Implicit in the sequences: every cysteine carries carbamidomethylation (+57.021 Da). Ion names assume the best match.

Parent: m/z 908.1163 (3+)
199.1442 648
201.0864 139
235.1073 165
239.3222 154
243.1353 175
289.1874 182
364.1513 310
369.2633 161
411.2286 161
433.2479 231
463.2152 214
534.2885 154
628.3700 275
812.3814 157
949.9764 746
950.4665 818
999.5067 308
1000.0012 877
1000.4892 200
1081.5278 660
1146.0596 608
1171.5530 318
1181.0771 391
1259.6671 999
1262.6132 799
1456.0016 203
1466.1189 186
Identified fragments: 289.1874 [y3 +AAK], 628.3700 [y6 +PIE], 1259.6671 [y11], 949.9764 [y17^2], 999.5067 [y18^2 +V], 1181.0771 [y21^2 +AEY], 1262.6132 [y22^2 +Y], 199.1442 [b2 +VV], 433.2479 [b4 +YA], 201.0864 [int(AE)], 235.1073 [int(YA)], 243.1353 [int(IE)], 364.1513 [int(YAE)], 411.2286 [int(PIEA)]
Match: VVYAEYVSEATNHPNYEKPIEAAK 90%
Mods: none; Theoretical neutral mass: 2721.3286 Da; Bonds covered: 8 of 23; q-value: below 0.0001; Organism: Bacillus subtilis; Precursor neutral mass: 2721.327 Da; Order not shown by the fragments: E5-Y6, S8-H13, P14-K18, P19-E21, A22-K24

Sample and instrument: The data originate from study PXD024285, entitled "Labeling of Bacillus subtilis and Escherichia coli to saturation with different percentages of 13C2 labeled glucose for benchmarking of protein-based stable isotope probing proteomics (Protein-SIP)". The study's record names Escherichia coli and Bacillus subtilis subsp. subtilis 6051-HGW. Conditions of this sample: strain: ATCC 6051; material: cells; medium: Bacillus minimal medium with glucose; treatment: glucose-2-13C labeling; dose: 0% 13C2 glucose (natural abundance). Proteins were proteolysed with trypsin. Spectra were acquired by HCD fragmentation; the instrument was Q Exactive Plus.